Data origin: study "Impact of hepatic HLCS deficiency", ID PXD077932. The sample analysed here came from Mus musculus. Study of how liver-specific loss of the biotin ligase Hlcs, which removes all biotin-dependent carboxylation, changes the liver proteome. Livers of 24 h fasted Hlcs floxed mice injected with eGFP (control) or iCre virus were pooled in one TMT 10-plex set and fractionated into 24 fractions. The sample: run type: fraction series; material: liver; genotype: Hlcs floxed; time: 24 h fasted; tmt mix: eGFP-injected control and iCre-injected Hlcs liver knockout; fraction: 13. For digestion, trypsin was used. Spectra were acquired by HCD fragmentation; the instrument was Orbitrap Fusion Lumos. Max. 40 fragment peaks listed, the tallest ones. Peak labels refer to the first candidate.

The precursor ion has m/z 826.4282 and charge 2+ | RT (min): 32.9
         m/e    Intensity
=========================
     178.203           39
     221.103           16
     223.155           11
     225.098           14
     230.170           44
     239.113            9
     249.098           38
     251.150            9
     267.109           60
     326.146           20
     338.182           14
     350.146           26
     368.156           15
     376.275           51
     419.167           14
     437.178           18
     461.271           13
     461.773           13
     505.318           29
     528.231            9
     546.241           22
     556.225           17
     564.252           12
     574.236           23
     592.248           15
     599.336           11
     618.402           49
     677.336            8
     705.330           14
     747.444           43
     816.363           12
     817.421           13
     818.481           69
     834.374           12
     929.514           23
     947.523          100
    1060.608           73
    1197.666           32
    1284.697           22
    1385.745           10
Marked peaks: {"376.28": "y1", "505.32": "y2", "618.40": "y3", "747.44": "y4", "818.48": "y5", "947.52": "y6", "1060.61": "y7", "1197.67": "y8", "599.34": "y8++", "1284.70": "y9", "1385.75": "y10", "267.11": "b2", "368.16": "b3", "592.25": "b5", "705.33": "b6", "834.37": "b7", "929.51": "y6-H2O", "249.10": "b2-H2O", "350.15": "b3-H2O", "437.18": "b4-H2O", "574.24": "b5-H2O", "816.36": "b7-H2O", "239.11": "a2", "564.25": "a5", "677.34": "a6", "817.42": "parent-H2O++", "223.16": "internal HL-CO", "225.10": "internal SH", "251.15": "internal HL", "326.15": "internal HTS", "338.18": "internal SHL", "230.17": "tag ion"}
Ranking: {"EHTSHLEAELEK[TMT6plex]": "99%"}
Calculated mass: 1650.8416 Da; Organism: Mus musculus; Measured neutral mass: 1650.842 Da; Order taken from the database: E1-H2